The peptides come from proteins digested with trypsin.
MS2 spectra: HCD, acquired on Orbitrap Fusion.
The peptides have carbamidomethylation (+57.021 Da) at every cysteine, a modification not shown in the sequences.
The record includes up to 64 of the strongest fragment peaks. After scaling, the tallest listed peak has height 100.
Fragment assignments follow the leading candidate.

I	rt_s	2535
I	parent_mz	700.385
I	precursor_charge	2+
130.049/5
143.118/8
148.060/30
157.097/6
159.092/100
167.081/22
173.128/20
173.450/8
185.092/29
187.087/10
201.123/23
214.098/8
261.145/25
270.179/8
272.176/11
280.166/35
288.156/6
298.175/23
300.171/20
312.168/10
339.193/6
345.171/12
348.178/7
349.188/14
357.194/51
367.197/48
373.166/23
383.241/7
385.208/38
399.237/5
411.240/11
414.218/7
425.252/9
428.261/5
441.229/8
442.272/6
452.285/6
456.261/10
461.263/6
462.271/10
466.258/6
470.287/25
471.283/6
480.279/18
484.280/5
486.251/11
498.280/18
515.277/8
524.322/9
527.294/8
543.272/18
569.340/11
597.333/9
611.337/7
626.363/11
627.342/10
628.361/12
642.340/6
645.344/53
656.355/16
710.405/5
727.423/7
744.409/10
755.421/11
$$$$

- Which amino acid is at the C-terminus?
  E = glutamate.

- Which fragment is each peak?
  {"130.049": "y1-18", "143.118": "a2", "148.060": "y1", "159.092": "imm. W", "261.145": "y2", "280.166": "int PSL-18", "288.156": "int SLS", "298.175": "int PSL", "348.178": "y3", "357.194": "b3", "385.208": "int PSLS", "399.237": "int WLV", "461.263": "y4", "486.251": "int LWW", "515.277": "a4", "543.272": "b4", "627.342": "y6-18", "628.361": "a5", "645.344": "y6", "656.355": "b5", "744.409": "y7", "755.421": "b6"}

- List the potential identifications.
  1) GLWWLVPSLSLE, probability 99%